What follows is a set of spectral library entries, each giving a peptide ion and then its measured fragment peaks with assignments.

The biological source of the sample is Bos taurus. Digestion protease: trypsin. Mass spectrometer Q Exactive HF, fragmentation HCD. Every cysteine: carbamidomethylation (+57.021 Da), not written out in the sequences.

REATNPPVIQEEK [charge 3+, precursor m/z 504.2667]
143.12=82, 147.11=154 <y1>, 169.13=49, 175.12=58,
181.06=43, 184.07=68, 187.07=32, 197.13=86,
199.07=44, 201.12=42, 207.11=116, 209.06=109,
210.04=42, 216.10=85, 216.13=55, 216.37=146,
216.39=39, 226.08=179, 227.07=267, 234.15=320,
235.11=62, 242.15=29, 244.09=1000, 244.12=29,
252.13=42, 258.14=67 <y2-H2O>, 265.12=33, 276.16=51 <y2>,
294.15=63, 304.10=52, 304.14=35, 312.16=94,
318.09=117, 333.21=135, 357.18=81, 389.17=29,
417.16=58, 431.18=65, 440.23=57 <b4-H2O>, 448.24=117,
458.24=42 <b4>, 470.26=87 <y8(2+)>, 475.26=41, 502.26=42,
516.23=40 <y4-NH3>, 527.26=104, 528.25=42, 533.26=48 <y4>,
544.28=82 <a5>, 545.29=30 <b10-NH3(2+)>, 555.25=48 <b5-NH3>, 563.27=138,
572.28=556 <b5>, 608.37=32, 646.35=114 <y5>, 650.30=779,
664.36=29, 709.32=60, 745.40=104 <y6>, 746.39=29,
763.38=827, 774.45=82, 842.46=214 <y7>, 874.42=62
Confidence in the match: 99%